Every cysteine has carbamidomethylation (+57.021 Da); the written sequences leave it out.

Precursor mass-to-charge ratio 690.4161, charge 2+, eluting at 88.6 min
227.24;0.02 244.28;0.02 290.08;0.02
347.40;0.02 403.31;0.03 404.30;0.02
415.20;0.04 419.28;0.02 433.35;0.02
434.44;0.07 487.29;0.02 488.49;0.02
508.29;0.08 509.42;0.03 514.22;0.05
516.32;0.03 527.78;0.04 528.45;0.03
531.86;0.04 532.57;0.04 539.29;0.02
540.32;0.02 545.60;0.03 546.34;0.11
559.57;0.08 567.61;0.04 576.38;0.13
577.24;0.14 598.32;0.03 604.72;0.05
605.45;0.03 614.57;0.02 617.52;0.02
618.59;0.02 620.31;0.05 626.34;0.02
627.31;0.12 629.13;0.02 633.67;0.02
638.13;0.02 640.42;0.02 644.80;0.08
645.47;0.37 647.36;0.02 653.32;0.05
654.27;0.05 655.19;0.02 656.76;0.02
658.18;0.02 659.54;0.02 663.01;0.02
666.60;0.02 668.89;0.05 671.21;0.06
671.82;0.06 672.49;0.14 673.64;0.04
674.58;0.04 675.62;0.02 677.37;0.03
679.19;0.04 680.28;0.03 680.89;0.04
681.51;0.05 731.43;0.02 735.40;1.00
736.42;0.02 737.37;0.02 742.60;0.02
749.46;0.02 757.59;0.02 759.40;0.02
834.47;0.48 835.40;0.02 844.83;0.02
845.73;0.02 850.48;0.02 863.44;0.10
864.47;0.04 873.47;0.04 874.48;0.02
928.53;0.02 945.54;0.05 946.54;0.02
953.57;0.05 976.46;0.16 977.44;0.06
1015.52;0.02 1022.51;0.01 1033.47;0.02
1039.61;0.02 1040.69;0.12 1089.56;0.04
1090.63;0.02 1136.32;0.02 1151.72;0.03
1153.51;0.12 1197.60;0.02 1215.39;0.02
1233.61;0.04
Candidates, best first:
1) IIISLVPESQFK[Label:13C(6)] | unlikely, 30%
2) other | likely, 70%
Precursor neutral mass: 1378.818 Da
Marked peaks:
577.24 → y10++
1040.69 → y9
1153.51 → y10
627.31 → y5-NH3
953.57 → y8

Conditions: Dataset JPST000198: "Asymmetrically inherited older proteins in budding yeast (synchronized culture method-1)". Organism of origin: Saccharomyces cerevisiae. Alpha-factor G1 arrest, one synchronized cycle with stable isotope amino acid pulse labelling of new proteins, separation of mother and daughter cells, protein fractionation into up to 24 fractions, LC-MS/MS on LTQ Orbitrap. Experimental condition: material: mother cells; treatment: alpha-factor synchronization; time: one cell cycle after G1 release; fraction: fraction 11. The proteins were cleaved with trypsin. These spectra were measured on LTQ Orbitrap. Expect fragment mass errors of up to 0.5 m/z.